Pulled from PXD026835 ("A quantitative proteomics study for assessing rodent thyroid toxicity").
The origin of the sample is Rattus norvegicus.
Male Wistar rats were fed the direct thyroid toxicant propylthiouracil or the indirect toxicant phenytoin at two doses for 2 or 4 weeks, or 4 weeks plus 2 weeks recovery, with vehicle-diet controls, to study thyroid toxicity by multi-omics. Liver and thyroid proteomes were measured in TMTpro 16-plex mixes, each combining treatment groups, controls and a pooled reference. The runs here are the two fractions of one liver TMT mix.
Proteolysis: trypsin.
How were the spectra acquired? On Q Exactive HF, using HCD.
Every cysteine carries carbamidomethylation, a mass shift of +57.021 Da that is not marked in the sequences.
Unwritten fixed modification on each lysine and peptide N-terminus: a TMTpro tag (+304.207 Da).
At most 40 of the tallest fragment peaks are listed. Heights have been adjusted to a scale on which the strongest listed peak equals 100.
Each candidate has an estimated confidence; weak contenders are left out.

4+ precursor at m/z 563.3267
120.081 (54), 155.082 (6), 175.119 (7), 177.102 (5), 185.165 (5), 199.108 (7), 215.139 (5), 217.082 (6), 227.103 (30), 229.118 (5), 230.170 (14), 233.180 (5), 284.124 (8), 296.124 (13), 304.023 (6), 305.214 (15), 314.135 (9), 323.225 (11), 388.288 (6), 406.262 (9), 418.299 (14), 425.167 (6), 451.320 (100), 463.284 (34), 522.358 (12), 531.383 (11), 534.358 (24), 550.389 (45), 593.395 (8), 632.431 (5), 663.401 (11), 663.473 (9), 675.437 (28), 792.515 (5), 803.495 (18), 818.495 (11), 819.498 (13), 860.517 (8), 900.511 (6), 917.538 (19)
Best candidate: TGVLQGGPESEVEIVK
Certainty: 99%
Modifications: only the fixed ones | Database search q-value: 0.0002 | Protein match: Pyruvate kinase PKLR (Pklr, P12928)
Ions assigned:
- 451.320: y1
- 550.389: y2
- 463.284: b2
- 227.103: int(PE)
- 675.437: b4
- 534.358: a3
- 917.538: b7
- 803.495: b5
- 305.214: whole tag
- 296.124: int(PES-H2O)
- 663.473: y3
- 314.135: int(PES)
- 406.262: b1
- 860.517: b6
- 284.124: int(GPE)
- 199.108: int(PE-CO)
- 217.082: int(ES)
- 155.082: int(GP)
- 900.511: b7-NH3
- 229.118: int(EV)
- 792.515: y4